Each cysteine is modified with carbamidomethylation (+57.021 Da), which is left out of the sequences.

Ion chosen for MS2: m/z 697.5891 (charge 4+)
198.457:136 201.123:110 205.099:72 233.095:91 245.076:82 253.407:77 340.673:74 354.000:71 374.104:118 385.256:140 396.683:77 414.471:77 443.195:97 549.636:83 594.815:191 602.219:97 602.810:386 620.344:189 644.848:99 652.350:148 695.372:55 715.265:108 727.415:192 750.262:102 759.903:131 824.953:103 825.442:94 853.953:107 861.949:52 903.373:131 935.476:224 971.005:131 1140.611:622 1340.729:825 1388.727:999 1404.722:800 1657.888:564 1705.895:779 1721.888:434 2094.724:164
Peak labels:
1340.729: y12-64
1404.722: y12
1140.611: y10-64
1721.888: y15
602.810: y10^2
620.344: y11-64^2
652.350: y11^2
385.256: y3
903.373: b8
715.265: b6-18
233.095: a2
Ranking:
1) EMDLDEVAYGFLTVANETM[Oxidation]TRPIR	probable
Modified residues: oxidation on M19 | Molecular formula: C120H191N31O41S2 | Theoretical neutral mass: 2786.3255 Da | Mass error: +0.6 ppm | Share of listed intensity explained: 43% | Bond coverage: 6 of 23 | Species: Sordaria macrospora | Measured neutral mass: 2786.327 Da | Order not fixed by the main ion series: E1-A8, G10-L12, A15-R21, P22-R24

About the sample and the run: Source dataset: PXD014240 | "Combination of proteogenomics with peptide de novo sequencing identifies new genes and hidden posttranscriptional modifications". The analysed material came from Sordaria macrospora. Sample details: strain: R19027 (wild type); genotype: wild type; genome: PRJNA391581; material: mycelium; time: 7 days; medium: BMM liquid medium; method: trypsin digestion, pH 8. The digesting enzyme was trypsin.